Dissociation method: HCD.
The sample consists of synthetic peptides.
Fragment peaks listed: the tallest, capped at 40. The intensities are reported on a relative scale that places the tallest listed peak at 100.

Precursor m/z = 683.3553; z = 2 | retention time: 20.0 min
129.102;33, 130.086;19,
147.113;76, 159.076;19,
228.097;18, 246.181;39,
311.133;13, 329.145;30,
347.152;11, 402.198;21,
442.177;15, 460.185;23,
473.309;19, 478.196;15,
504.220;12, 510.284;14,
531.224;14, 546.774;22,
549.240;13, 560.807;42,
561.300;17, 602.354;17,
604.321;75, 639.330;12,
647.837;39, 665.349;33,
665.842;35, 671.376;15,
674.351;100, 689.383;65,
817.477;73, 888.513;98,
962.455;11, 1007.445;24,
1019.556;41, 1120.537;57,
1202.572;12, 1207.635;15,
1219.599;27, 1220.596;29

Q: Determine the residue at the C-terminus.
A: Lysine, K.

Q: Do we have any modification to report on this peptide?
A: No.

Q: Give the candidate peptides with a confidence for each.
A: ASSTMAKSENLVK
Est. probability: 0.99
Close rivals: none

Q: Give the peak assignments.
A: parent-H2O^2 at 674.351; y(8) at 888.513; y(1) at 147.113; y(11)^2 at 604.321; y(7) at 817.477; y(6) at 689.383; b(11) at 1120.537; y(10)^2 at 560.807; y(9) at 1019.556; y(12)^2 at 647.837; y(2) at 246.181; y(1)-H2O at 129.102; b(4)-H2O at 329.145; b(12) 13C at 1220.596; b(12) at 1219.599; b(10) at 1007.445; b(5)-H2O at 460.185; y(1)-NH3 at 130.086; y(4) at 473.309; b(2) at 159.076; b(3)-H2O at 228.097; y(5) at 602.354; y(11) at 1207.635; b(5) at 478.196; y(6)-H2O at 671.376; y(9)^2 at 510.284; b(6)-H2O at 531.224; b(6) at 549.240; b(12)-NH3 at 1202.572; b(10)^2 at 504.220; y(12)-NH3^2 at 639.330; b(4) at 347.152

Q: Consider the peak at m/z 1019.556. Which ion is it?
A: m/z 1019.556 is labelled y(9), which refers to the last 9 residues (MAKSENLVK), charge 1+.

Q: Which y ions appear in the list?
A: y1, y2, y4, y5, y6, y7, y8, y9, y10, y11 and y12.

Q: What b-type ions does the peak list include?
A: b2, b4, b5, b6, b10, b11 and b12.